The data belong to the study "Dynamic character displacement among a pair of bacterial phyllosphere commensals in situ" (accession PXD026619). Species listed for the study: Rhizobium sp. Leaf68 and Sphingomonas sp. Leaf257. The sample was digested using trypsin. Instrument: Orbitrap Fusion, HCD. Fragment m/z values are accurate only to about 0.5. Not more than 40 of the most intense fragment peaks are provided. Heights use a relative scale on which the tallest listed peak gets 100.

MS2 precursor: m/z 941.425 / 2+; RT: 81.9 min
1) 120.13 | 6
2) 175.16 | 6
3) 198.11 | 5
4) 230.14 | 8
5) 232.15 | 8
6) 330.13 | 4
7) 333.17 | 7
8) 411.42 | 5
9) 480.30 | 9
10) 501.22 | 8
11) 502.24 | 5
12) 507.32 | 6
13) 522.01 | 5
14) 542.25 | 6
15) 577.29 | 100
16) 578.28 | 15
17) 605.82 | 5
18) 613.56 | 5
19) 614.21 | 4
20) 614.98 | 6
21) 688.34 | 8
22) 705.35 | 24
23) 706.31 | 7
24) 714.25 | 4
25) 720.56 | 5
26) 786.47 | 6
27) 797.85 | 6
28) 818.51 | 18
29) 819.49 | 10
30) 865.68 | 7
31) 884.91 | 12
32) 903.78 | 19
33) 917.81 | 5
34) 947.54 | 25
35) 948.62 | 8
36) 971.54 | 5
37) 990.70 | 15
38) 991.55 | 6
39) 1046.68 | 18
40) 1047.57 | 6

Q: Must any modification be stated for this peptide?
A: Yes, the following: carbamidomethylation on C5 and carbamidomethylation on C6.

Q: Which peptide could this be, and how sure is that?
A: AGNSC[Carbamidomethyl]C[Carbamidomethyl]WVELQPFTGR
Conf.: very high, 99%

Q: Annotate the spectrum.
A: 120.13 = imm F | 175.16 = y1 | 232.15 = y2 | 330.13 = b4 | 333.17 = y3 | 480.30 = y4 | 577.29 = y5 | 578.28 = y5 M+1 | 688.34 = y6-NH3 | 705.35 = y6 | 706.31 = y6 M+1 | 818.51 = y7 | 819.49 = y7 M+1 | 947.54 = y8 | 948.62 = y8 M+1 | 1046.68 = y9 | 1047.57 = y9 M+1

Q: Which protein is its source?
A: Pseudouridine synthase (HKX05_08500, A0A147IWI5, Sphingomonas sanguinis), residues 230 to 245 (other genes whose proteins hold it: 2).